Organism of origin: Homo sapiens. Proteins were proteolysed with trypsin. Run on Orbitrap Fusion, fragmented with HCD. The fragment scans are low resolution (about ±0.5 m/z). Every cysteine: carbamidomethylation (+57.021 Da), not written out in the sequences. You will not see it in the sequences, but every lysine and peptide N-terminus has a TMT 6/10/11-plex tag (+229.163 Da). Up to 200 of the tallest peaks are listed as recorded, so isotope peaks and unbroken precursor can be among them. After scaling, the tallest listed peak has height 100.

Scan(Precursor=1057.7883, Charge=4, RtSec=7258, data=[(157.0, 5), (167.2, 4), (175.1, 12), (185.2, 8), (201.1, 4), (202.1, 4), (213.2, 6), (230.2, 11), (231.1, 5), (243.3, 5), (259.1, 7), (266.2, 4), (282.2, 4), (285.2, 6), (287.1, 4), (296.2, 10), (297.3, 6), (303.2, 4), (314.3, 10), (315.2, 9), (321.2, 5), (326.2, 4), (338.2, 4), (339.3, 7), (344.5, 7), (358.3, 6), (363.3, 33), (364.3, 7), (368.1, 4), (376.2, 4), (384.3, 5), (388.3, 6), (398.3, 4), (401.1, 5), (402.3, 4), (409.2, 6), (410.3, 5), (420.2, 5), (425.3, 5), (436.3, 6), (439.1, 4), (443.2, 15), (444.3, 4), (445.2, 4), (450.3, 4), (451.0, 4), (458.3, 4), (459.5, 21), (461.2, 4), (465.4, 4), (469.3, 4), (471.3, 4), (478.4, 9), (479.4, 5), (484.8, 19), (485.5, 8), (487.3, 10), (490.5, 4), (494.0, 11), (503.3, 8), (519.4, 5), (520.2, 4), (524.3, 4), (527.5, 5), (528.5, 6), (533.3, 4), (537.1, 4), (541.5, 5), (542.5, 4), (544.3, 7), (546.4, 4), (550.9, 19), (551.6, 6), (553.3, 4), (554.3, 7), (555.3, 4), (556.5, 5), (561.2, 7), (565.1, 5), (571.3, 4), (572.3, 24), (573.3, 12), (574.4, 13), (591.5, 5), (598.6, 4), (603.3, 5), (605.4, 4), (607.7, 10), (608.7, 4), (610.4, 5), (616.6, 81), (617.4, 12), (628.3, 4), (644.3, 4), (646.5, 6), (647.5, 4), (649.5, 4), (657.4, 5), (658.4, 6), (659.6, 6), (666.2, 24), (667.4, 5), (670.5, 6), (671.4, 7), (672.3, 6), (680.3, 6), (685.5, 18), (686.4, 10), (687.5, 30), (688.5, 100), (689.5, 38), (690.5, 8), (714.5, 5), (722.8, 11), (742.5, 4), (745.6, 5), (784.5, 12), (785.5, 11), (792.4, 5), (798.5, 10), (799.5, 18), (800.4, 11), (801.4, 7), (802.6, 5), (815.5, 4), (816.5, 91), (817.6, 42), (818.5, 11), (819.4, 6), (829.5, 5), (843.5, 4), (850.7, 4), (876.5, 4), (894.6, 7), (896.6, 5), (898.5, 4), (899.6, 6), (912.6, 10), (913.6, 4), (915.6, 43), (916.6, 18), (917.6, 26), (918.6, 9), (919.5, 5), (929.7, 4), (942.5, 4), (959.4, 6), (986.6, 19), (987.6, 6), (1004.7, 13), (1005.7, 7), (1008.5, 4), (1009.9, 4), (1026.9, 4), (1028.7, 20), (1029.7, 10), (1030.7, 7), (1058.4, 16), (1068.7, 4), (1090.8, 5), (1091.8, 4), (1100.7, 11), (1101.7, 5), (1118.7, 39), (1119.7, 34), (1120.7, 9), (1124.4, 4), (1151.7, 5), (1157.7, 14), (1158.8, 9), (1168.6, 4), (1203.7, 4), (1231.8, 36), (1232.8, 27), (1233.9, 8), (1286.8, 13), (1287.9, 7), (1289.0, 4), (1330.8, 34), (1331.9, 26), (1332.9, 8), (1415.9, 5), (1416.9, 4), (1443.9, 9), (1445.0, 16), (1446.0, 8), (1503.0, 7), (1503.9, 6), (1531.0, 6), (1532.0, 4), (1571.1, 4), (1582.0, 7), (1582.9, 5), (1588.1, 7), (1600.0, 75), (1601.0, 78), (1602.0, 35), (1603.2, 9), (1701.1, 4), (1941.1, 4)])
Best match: QESLETSNLVLSGIGSTQTNGPSVPSEEEIVQPLDSTR
Probability: 99%
Other possibilities: nothing close
Precursor mass error: +0.2 ppm | Explained intensity: 48% | Bond coverage: 22 of 37 | Source protein: Protein TASOR 2 (TASOR2, Q5VWN6) | Taxon: Homo sapiens | Neutral mass: 4227.124 Da | Order not shown by the fragments: E5-T6, G13-I14, G15-V24, P25-E27, V31-Q32, S36-T37
Identified fragments:
- 175.1: y1
- 296.2: y5 2+
- 358.3: b1
- 363.3: y3
- 364.3: y3 13C
- 459.5: b6 2+ or a2
- 478.4: y4
- 487.3: b2
- 574.4: b3
- 591.5: y5
- 616.6: b9 2+
- 666.2: b10 2+
- 687.5: b4
- 688.5: y6
- 689.5: y6 13C
- 798.5: b5-H2O or y7-H2O
- 799.5: b5-NH3 or y7-NH3
- 816.5: y7 or b5
- 899.6: b6-H2O
- 915.6: y8
- 916.6: y8 13C
- 917.6: b6
- 918.6: b6 13C
- 986.6: b7-H2O
- 1004.7: b7
- 1005.7: b7 13C
- 1028.7: y9
- 1029.7: y9 13C
- 1100.7: b8-H2O
- 1118.7: b8
- 1119.7: b8 13C
- 1157.7: y10
- 1158.8: y10 13C
- 1231.8: b9
- 1232.8: b9 13C
- 1286.8: y11
- 1287.9: y11 13C
- 1330.8: b10
- 1331.9: b10 13C
- 1443.9: b11
- 1531.0: b12
- 1532.0: b12 13C
- 1600.0: y14
- 1701.1: b14